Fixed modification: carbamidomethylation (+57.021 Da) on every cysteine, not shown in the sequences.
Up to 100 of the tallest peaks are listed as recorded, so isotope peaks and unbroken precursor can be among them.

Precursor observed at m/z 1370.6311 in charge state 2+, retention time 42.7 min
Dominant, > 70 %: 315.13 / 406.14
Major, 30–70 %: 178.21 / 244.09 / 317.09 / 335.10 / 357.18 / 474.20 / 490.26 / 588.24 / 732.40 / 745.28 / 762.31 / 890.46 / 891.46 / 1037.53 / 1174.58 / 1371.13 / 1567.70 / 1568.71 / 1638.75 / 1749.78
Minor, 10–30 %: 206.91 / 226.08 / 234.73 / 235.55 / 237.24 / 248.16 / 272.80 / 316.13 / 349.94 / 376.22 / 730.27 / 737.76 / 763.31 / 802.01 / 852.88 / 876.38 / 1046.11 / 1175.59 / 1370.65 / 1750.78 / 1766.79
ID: SSCAINELVQAYDDHFSAELNQTK
Confidence in the match: almost certain
Modified residues: only the fixed ones | Calculated mass: 2739.2446 Da | Matched intensity: 64% | Protein match: Histidine ammonia-lyase (Fjoh_1109, A5FKY3) | Residues: 218-241 | Protein's organism: Flavobacterium johnsoniae | Order not shown by the fragments: S1-C3, I5-E7, L8-V9, Y12-D14, S17-A18, E19-L20, T23-K24
Ion assignments: NE-H2O internal = 226.08, NE internal = 244.09, y2 = 248.16, b3-H2O = 317.09, b3 = 335.10, INE internal = 357.18, y3 = 376.22, b4 = 406.14, y4 = 490.26, y6 = 732.40, b7-NH3 = 745.28, b7 = 762.31, b7 isotope = 763.31, y8 = 890.46, y8 isotope = 891.46, y9 = 1037.53, y10 = 1174.58, y10 isotope = 1175.59, y13 = 1567.70, y13 isotope = 1568.71, y14 = 1638.75, y15-NH3 = 1749.78, y15-NH3 isotope = 1750.78, y15 = 1766.79

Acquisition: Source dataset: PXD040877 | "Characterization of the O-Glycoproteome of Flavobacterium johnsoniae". Organism of origin: Flavobacterium johnsoniae UW101. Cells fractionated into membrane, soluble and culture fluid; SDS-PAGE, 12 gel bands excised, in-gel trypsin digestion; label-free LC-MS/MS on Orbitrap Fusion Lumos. The sample: strain: UW101; extract: SDS-PAGE gel bands, trypsin digest. Digestion: trypsin. MS/MS acquired on Orbitrap Fusion Lumos.